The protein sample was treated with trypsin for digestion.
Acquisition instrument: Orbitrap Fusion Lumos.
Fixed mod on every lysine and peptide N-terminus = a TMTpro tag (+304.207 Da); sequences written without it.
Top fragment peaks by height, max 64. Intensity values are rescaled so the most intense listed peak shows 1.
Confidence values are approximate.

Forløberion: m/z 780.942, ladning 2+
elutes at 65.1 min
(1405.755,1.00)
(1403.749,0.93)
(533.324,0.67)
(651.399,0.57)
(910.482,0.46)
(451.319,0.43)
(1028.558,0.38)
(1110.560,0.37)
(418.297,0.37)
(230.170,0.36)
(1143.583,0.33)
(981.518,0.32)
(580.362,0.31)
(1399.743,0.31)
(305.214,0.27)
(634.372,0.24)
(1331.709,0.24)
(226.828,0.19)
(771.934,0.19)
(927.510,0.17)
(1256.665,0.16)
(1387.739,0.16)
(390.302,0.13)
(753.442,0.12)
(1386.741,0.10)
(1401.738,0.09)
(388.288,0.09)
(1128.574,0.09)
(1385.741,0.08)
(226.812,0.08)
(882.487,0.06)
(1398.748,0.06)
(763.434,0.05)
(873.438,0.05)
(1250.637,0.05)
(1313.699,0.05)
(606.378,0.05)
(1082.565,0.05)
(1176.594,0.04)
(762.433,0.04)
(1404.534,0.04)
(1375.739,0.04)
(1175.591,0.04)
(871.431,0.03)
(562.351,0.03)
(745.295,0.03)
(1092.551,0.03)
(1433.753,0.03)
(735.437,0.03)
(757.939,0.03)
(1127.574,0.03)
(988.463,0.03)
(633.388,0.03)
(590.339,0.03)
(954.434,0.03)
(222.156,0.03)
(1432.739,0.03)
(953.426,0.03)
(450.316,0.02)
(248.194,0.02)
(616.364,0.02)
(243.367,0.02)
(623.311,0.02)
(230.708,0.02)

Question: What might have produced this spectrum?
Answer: LDTFEAEK, high

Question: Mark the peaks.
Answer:
y1	451.32
y2	580.36
y3	651.40
y5	927.51
y6	1028.56
y7	1143.58
b1	418.30
b2	533.32
b3	634.37
b5	910.48
b6	981.52
b7	1110.56
y2-H2O	562.35
y3-H2O	633.39
y4-H2O	762.43
b3-H2O	616.36
b4-H2O	763.43
b7-H2O	1092.55
a1	390.30
a3	606.38
a5	882.49
a7	1082.57
precursor-H2O²⁺	771.93
cleaved tag	305.21

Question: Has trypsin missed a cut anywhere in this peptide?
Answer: No missed cleavages.

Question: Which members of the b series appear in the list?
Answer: b1, b2, b3, b5, b6 and b7.

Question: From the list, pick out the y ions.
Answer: y1, y2, y3, y5, y6 and y7.